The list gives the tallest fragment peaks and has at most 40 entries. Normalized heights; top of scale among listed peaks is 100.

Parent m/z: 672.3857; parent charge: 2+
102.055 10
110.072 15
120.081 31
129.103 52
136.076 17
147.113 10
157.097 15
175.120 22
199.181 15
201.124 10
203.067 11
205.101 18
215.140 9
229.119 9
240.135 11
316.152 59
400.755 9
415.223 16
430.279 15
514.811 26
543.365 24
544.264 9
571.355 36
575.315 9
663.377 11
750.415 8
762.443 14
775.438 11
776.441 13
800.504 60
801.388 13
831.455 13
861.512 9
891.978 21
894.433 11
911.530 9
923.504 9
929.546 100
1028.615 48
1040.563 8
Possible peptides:
  SDIVEKEIAALR	0.99
Elemental formula: C58H102N16O20
Calculated mass: 1342.7456 Da
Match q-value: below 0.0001
Protein: Glutamate synthase, small subunit (gltA, Q728X6)
Residues: 202-213
Observed mass: 1342.757 Da
Stretches of unproven order: S1-D2, K6-E7, A9-L11
Marked peaks: {"102.055": "immonium E", "175.120": "y1+", "201.124": "int. DI-CO", "203.067": "b2+", "229.119": "int. DI", "316.152": "b3+", "400.755": "y7++", "415.223": "b4+", "430.279": "y4+", "514.811": "y9++", "543.365": "y5+", "544.264": "b5+", "571.355": "y10++", "663.377": "parent-H2O++", "800.504": "y7+", "911.530": "y8-H2O+", "929.546": "y8+", "1028.615": "y9+"}

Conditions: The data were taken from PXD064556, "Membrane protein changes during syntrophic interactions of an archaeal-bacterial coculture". The study covers Nitratidesulfovibrio vulgaris str. Hildenborough and Methanococcus maripaludis S2. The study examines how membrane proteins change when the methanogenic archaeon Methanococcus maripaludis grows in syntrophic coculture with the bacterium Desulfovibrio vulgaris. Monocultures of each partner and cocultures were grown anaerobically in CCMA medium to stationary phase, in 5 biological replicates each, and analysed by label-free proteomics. Sample conditions: material: whole cells; medium: CCMA medium, anaerobic, 37 °C; time: stationary phase. The enzyme used for digestion was trypsin. These are HCD spectra acquired on Orbitrap Exploris 480.